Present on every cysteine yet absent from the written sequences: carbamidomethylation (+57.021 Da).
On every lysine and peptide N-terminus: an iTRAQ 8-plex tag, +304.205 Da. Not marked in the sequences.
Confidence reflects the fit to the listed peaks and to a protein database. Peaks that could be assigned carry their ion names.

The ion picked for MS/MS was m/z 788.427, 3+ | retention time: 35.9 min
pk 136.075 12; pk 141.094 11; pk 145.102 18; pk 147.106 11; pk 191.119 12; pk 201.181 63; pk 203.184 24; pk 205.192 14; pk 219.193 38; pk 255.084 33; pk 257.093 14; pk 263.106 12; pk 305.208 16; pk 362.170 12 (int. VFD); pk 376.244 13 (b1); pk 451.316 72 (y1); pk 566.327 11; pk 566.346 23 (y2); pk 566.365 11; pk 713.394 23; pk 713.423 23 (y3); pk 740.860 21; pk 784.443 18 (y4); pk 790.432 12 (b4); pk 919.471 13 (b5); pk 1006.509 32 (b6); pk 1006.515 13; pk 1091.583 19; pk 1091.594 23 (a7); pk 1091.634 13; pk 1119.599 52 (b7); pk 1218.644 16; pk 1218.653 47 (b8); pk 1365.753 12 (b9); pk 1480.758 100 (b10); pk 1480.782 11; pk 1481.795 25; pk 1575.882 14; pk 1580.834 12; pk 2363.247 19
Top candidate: AEREESLVFDVAFDK
Probability: 0.99
Modified residues: only the fixed ones | Molecular formula: C92[13C]14H167N25[15N]2O33 | Cleavages seen: 12 of 14 | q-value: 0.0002 | Protein match: Tyrosinase copper-binding domain-containing protein (Ahy_A03g011642, A0A445DRB1) | Location: 469-483 | Neutral mass: 2362.259 Da | Stretches of unproven order: E2-E4

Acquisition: Species sampled: Arachis hypogaea. The sample: run type: fraction series; material: shell; extract: high-pH reversed-phase peptide fraction; itraq channels: mixed treatment conditions. Protein cleavage by trypsin. Source instrument: TripleTOF 5600.